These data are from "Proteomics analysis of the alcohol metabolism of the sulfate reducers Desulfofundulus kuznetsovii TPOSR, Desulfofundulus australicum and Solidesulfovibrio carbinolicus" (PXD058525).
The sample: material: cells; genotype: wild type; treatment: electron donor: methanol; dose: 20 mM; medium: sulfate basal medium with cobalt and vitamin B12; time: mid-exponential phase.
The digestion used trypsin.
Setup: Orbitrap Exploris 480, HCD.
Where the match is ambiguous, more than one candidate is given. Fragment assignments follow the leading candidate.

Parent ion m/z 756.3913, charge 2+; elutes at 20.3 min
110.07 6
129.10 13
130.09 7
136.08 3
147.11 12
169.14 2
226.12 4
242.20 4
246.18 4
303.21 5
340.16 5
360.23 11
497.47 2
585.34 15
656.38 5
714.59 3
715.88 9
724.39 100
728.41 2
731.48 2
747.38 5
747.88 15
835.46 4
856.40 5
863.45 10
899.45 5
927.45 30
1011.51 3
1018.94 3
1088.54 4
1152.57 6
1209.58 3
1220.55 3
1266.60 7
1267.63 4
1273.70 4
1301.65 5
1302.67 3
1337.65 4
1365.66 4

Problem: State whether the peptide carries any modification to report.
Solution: Yes, the peptide is modified: oxidation on M3.

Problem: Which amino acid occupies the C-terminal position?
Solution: Lysine (K)

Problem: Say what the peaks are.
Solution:
129.10,y1-H2O
130.09,y1-NH3
136.08,Imm-Y
147.11,y1
226.12,int. PQ
242.20,a2
246.18,y2
303.21,y3
340.16,int. PQGG
360.23,y4
585.34,y6
656.38,y7
724.39,p-CH4SO^2
747.38,p-H2O^2
747.88,p-NH3^2
856.40,b6
863.45,b7-CH4SO
899.45,a7
927.45,b7
1152.57,b9
1209.58,b10
1266.60,b11
1337.65,y12-H2O
1365.66,b12

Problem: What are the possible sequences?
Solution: RIM[Oxidation]EYFAPQGGVK
Confidence in the match: 99%

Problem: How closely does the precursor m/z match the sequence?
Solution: Calculated m/z 756.3874 implies an error of +5.2 ppm.

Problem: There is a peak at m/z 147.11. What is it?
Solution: mz=147.11; ion=y1; description=the last residue (K), charge 1+

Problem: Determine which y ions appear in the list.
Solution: y1, y2, y3, y4, y6 and y7.

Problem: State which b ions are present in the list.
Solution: b6, b7, b9, b10, b11 and b12.